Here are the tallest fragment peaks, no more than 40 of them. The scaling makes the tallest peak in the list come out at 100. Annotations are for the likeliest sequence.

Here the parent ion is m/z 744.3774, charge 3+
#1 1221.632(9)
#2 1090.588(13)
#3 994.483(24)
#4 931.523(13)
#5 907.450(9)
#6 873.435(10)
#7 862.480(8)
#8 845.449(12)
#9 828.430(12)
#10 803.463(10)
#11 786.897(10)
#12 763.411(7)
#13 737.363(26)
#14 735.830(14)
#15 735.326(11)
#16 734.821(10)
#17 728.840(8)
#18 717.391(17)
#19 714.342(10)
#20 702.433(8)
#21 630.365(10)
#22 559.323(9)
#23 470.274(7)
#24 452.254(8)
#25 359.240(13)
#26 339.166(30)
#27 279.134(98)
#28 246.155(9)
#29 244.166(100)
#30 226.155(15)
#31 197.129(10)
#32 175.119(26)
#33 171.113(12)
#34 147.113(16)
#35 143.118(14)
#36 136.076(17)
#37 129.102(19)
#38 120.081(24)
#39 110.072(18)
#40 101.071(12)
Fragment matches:
| m/z | ion |
|---|---|
| 147.113 | y1 +K |
| 244.166 | y2 +P |
| 873.435 | y8 |
| 763.411 | b7 |
| 862.480 | b8 +V |
| 1090.588 | b10 +VE |
| 1221.632 | b11 +M |
| 737.363 | b13++ +HD |
| 786.897 | b14++ +V |
| 994.483 | b18++ |
| 129.102 | y1-H2O |
| 226.155 | y2-H2O |
| 845.449 | b8-NH3 |
| 197.129 | a2 |
| 143.118 | internal-VA-CO |
| 171.113 | internal-VA |
| 101.071 | imm. Q |
| 110.072 | imm. H |
Likeliest peptide: (-17.03)-QLVARPDVVEMHDVTAQDPK, 90%
Elemental formula: C96H155N27O32S; Theoretical neutral mass: 2230.1052 Da; Mass error: +2.3 ppm; Intensity explained: 47%; Cleavages seen: 9 of 19; Protein match: Splicing factor 3B subunit 2 (SF3B2, Q13435); Measured neutral mass: 2230.110 Da; Order not shown by the fragments: Q1-D7, V9-E10, T15-D18

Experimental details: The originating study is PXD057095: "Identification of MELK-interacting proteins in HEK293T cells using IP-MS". The biological source of the sample is Homo sapiens. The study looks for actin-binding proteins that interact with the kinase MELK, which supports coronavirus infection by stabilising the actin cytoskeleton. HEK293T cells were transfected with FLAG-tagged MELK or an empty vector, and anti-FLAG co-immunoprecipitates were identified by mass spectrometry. Experimental condition: strain: HEK293T; material: cell lysate; extract: anti-FLAG immunoprecipitate, 3×FLAG peptide eluate; time: 48 h after transfection. Proteins were proteolysed with trypsin. Recorded with HCD fragmentation (instrument: Q Exactive HF).